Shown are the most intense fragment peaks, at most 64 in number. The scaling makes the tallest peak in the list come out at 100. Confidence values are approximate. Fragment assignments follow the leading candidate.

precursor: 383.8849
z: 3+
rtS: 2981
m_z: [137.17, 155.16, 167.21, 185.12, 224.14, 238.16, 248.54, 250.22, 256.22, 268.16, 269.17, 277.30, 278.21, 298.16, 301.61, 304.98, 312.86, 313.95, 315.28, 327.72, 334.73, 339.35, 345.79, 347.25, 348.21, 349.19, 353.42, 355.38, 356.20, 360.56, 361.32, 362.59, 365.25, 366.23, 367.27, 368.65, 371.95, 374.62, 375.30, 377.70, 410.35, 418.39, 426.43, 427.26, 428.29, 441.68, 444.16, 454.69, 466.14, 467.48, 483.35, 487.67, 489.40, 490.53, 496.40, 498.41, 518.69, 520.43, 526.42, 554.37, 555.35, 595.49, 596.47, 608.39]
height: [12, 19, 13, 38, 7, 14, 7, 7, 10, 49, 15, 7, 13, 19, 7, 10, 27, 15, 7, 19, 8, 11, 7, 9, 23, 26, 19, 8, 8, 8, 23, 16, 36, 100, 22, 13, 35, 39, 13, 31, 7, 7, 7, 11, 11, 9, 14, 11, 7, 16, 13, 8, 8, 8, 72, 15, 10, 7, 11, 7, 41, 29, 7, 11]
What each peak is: 137.17 (y1-H2O) | 155.16 (y1) | 250.22 (y2-H2O) | 268.16 (y2) | 278.21 (b4(2+)) | 298.16 (b2 or y5(2+)) | 327.72 (b5(2+)) | 427.26 (b3) | 441.68 (b7(2+)) | 496.40 (y4) | 498.41 (b8(2+)) | 555.35 (b4) | 595.49 (y5) | 596.47 (y5 isotope)
Best hit: R[Label:13C(6)15N(4)]MEQVDLIK[Label:13C(6)15N(2)], high, 95%
Modified residues: a heavy SILAC label on R1 and a heavy SILAC label on K9; Elemental formula: C36[13C]12H86N8[15N]6O15S; Error: -1.2 ppm; Explained intensity: 29%; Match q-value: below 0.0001; From protein: HTH-type transcriptional regulator MgrA (mgrA, P0C1S0); Protein positions: 75-83; Organism: Staphylococcus aureus; Neutral mass: 1148.633 Da

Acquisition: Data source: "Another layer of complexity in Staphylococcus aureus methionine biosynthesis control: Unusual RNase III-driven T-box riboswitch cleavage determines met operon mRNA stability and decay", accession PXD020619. The material is from Staphylococcus aureus subsp. aureus str. Newman. The digestion used trypsin. Fragmented by CID. Fragment masses are of low resolution, good to about 0.5 m/z.